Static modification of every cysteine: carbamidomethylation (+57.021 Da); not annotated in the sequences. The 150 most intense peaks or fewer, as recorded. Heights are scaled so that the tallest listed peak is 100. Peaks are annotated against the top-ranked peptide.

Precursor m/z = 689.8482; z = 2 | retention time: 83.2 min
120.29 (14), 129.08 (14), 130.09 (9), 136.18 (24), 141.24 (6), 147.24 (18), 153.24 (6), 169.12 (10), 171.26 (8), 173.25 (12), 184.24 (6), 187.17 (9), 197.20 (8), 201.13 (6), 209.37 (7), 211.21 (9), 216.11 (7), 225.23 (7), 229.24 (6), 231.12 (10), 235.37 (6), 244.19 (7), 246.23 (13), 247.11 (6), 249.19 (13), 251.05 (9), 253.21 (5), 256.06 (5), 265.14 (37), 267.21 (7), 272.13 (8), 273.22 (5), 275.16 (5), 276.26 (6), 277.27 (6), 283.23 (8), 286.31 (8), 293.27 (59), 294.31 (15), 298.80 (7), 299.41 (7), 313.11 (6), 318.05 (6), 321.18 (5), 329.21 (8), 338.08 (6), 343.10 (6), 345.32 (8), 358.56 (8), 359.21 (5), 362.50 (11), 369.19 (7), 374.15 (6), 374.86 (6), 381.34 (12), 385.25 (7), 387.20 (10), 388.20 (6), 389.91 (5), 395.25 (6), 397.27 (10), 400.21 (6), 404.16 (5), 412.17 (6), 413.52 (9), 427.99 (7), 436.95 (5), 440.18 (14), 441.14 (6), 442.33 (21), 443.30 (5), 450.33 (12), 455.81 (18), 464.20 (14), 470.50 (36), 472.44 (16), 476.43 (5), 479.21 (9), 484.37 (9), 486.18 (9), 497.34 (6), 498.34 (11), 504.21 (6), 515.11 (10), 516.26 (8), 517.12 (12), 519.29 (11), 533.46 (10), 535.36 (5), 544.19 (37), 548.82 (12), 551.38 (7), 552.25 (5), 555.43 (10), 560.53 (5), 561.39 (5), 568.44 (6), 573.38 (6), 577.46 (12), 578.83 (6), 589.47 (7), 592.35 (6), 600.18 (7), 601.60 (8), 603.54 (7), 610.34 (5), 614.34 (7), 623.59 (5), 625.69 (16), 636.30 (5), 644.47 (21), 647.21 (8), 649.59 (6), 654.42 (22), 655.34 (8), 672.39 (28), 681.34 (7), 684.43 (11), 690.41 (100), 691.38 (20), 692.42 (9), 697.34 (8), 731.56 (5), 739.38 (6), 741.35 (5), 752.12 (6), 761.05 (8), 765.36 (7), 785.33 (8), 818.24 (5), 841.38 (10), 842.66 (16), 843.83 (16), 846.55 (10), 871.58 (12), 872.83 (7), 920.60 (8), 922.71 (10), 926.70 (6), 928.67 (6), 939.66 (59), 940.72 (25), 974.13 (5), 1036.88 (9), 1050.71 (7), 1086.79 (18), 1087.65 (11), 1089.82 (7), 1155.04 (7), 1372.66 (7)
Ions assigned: [(147.24, "y1"), (246.23, "y2"), (345.32, "y3"), (442.33, "y4"), (555.43, "y5"), (842.66, "y8"), (939.66, "y9"), (470.50, "y9++"), (1086.79, "y10"), (544.19, "y10++"), (293.27, "b2"), (440.18, "b3"), (275.16, "b2-H2O"), (519.29, "b4-H2O"), (265.14, "a2"), (120.29, "immonium F"), (441.14, "b3 13C"), (443.30, "y4 13C"), (940.72, "y9 13C"), (1087.65, "y10 13C")]
Assignment: YEFPGDDLPVVK
Estimated probability: 0.99
Could also be: none
Modified residues: none
Formula: C65H95N13O20
Matched intensity: 26%
Backbone bonds with an ion: 8 of 11
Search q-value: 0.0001
Source protein: Elongation factor Tu (tufA, Q9R342)
Location: 162-173
Species: Deinococcus radiodurans
Measured neutral mass: 1377.682 Da
Residues the ladder does not order: Y1-E2, G5-D7

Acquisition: Proteins were proteolysed with trypsin. Ions fragmented via HCD. Low-resolution MS/MS; allow 0.5 m/z on fragment masses.